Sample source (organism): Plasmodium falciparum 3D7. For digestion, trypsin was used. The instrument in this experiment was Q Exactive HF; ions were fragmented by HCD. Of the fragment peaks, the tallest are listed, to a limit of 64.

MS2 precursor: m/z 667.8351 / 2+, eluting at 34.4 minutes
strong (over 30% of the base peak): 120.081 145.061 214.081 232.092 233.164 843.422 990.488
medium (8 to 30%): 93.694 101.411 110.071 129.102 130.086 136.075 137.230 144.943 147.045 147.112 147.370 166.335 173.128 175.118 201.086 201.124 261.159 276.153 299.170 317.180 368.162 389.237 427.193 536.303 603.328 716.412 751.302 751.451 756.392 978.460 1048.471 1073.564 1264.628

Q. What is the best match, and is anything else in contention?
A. SGSIFSGYFLEK (very high)

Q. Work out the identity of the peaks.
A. 147.112 = y1; 276.153 = y2; 389.237 = y3; 536.303 = y4; 756.392 = y6; 843.422 = y7; 990.488 = y8; 145.061 = b2; 232.092 = b3; 129.102 = y1-H2O; 130.086 = y1-NH3; 214.081 = b3-H2O; 173.128 = int. SI-CO; 201.124 = int. SI; 233.164 = int. IF-CO; 261.159 = int. IF; 120.081 = immonium F; 136.075 = immonium Y

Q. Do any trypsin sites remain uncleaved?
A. Missed sites: 0.

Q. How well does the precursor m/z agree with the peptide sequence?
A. The theoretical value, m/z 667.8350, yields a relative error of +0.2 ppm.